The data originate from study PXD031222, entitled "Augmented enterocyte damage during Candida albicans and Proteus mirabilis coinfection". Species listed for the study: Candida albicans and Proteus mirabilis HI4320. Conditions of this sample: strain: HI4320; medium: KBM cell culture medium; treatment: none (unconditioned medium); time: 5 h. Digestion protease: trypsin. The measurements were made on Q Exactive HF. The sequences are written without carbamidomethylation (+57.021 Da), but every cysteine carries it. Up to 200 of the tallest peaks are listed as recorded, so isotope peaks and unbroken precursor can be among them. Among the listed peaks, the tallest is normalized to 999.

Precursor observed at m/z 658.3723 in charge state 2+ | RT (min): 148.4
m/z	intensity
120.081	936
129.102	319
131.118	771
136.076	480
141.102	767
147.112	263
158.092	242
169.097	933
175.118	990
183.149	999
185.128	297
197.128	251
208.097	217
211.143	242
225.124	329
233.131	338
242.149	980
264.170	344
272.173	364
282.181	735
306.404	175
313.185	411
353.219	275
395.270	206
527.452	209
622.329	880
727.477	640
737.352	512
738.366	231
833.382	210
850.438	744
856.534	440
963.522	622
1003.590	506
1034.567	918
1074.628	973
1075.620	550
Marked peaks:
mz,ion
175.118,y1
622.329,y6
737.352,y7
850.438,y8
963.522,y9
1034.567,y10
169.097,b2
282.181,b3
353.219,b4
158.092,y1-NH3
264.170,b3-H2O
141.102,a2
183.149,internal PI-CO
185.128,internal IA
211.143,internal PI
120.081,immonium F
Peptide call: APIALLDFAASAR (99%)
Formula: C60H98N16O17
Monoisotopic mass: 1314.7296 Da
Error: +0.4 ppm
Explained intensity: 54%
Backbone bonds with an ion: 7 of 12
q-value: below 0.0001
Another precursor seems to contribute: LQAFEGVVIAIR (2+, m/z 658.39): b2 242.149, b3 313.185, y7 727.477, y9 1003.590, y10 1074.628